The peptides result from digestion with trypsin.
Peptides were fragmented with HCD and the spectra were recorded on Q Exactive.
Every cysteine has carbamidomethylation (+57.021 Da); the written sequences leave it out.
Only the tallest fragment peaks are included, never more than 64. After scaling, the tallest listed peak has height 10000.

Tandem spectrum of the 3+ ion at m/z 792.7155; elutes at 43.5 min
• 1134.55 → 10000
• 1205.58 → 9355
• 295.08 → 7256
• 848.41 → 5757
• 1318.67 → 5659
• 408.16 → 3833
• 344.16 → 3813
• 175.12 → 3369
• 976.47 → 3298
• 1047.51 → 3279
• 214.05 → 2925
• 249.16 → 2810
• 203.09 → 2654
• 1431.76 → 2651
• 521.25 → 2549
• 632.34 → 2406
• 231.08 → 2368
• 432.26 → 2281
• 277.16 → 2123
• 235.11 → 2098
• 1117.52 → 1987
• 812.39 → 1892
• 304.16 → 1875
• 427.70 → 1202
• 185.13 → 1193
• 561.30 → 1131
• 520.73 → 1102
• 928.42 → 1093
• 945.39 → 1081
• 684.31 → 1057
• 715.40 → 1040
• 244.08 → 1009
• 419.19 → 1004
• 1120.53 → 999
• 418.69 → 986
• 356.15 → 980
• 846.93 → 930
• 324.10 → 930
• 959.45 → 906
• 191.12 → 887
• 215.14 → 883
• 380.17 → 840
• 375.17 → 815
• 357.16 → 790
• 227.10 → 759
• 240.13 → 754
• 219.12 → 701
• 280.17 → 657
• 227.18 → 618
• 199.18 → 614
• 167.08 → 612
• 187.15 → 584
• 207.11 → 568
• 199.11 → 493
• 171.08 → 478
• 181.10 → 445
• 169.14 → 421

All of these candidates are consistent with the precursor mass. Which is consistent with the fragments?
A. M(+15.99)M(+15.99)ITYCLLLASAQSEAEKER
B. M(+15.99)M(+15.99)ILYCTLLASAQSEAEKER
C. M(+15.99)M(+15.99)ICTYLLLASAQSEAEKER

M(+15.99)M(+15.99)ILYCTLLASAQSEAEKER, candidate B. Per candidate, the matched b and y ions number 15 for A, 18 for B and 15 for C.

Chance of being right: 99%
Fragment matches:
- y1, 175.12
- int LA, 185.13
- int TL-CO, 187.15
- int IL-CO, 199.18
- int TL, 215.14
- int IL, 227.18
- b2-CH4SO, 231.08
- int LY-CO, 249.16
- int LY, 277.16
- b2, 295.08
- y2, 304.16
- int YC, 324.10
- b3-CH4SO, 344.16
- int CTL-H2O, 357.16
- int CTL, 375.17
- a3, 380.17
- b3, 408.16
- y3, 432.26
- b4, 521.25
- y4, 561.30
- y5, 632.34
- b5, 684.31
- y15^2+, 846.93
- y7, 848.41
- b7, 945.39
- y8-NH3, 959.45
- y8, 976.47
- y9, 1047.51
- y10-NH3, 1117.52
- y10, 1134.55
- y11, 1205.58
- y12, 1318.67
- y13, 1431.76